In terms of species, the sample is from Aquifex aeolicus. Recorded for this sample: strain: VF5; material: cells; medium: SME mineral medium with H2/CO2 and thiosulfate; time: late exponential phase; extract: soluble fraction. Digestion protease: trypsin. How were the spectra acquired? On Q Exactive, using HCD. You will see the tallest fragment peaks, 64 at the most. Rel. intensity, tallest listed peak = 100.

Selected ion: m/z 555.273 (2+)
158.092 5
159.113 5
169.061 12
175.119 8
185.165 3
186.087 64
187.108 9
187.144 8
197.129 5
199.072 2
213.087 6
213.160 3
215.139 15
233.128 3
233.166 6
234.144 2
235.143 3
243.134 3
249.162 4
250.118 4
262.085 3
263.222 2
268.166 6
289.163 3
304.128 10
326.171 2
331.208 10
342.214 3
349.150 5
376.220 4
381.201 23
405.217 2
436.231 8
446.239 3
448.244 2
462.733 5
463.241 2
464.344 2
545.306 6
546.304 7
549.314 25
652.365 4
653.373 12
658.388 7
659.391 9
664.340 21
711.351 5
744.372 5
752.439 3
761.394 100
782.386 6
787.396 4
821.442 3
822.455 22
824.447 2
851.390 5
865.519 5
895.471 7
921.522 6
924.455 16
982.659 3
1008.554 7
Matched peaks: 761.394 [y6]; 186.087 [b2]; 549.314 [y4]; 381.201 [y6^2]; 664.340 [y5]; 924.455 [y7]; 169.061 [b2-NH3]; 175.119 [y1]; 436.231 [y3]; 213.087 [int(PD)]; 158.092 [a2]; 744.372 [y6-NH3]; 349.150 [b3]; 462.733 [y7^2]; 289.163 [y2]; 326.171 [int(PDL)]
Candidates:
1) ANYPDLFNR	firm, 99%
Molecular formula: C50H72N14O15
Calculated monoisotopic mass: 1108.5302 Da
Matched intensity: 56%
Bond coverage: 7 of 8
Species: Aquifex aeolicus
Order not fixed by the main ion series: A1-N2